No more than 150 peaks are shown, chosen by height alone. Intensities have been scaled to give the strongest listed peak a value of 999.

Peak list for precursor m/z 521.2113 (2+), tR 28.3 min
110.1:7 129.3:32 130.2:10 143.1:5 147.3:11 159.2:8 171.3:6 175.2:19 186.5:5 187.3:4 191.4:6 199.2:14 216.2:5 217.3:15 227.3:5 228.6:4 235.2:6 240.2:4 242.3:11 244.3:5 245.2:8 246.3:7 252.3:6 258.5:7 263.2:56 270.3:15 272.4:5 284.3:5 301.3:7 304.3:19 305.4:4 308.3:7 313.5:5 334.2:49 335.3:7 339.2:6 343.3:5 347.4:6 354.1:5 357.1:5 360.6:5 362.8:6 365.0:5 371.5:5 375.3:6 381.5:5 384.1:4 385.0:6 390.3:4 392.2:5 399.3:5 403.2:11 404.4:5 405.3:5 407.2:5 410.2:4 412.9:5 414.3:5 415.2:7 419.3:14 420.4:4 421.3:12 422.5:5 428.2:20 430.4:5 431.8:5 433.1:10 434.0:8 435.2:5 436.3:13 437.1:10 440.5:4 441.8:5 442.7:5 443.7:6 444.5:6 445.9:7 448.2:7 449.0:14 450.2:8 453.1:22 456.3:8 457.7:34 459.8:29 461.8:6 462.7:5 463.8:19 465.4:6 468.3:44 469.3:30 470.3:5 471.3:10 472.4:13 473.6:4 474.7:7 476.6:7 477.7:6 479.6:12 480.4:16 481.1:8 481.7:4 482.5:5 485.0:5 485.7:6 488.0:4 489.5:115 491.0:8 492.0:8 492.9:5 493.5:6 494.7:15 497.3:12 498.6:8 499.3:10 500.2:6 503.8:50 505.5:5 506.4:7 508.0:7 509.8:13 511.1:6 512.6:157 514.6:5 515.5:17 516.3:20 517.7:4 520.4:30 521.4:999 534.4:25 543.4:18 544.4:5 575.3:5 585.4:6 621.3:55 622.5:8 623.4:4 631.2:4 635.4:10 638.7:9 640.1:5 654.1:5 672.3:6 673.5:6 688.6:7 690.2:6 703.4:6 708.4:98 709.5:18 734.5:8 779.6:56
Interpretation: M[Oxidation]DASSTEER
Reliability: 0.99
PTMs: oxidation on M1
Chemical formula: C38H64N12O20S
Cleavages seen: 6 of 8
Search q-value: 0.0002
Protein match: Secretagogin (Scgn, Q91WD9)
Protein positions: 190-198
Stretches of unproven order: M1-D2, T6-E7
Peak assignments:
175.2,y(1)
304.3,y(2)
534.4,y(4)
621.3,y(5)
708.4,y(6)
779.6,y(7)
263.2,b(2)
334.2,b(3)
421.3,b(4)
516.3,y(4)-H2O
245.2,b(2)-H2O
512.6,precursor-H2O++
622.5,y(5) isotope
709.5,y(6) isotope

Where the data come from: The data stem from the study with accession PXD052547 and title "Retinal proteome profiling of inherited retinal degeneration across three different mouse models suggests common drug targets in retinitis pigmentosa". Sample origin: Mus musculus. Conditions of this sample: material: retina; genotype: RhoP23H/WT heterozygous; health: retinitis pigmentosa model (autosomal dominant). Enzyme: trypsin. The peptide ions were fragmented by HCD; the mass spectrometer was Orbitrap Fusion Lumos. Low-resolution MS/MS; allow 0.5 m/z on fragment masses.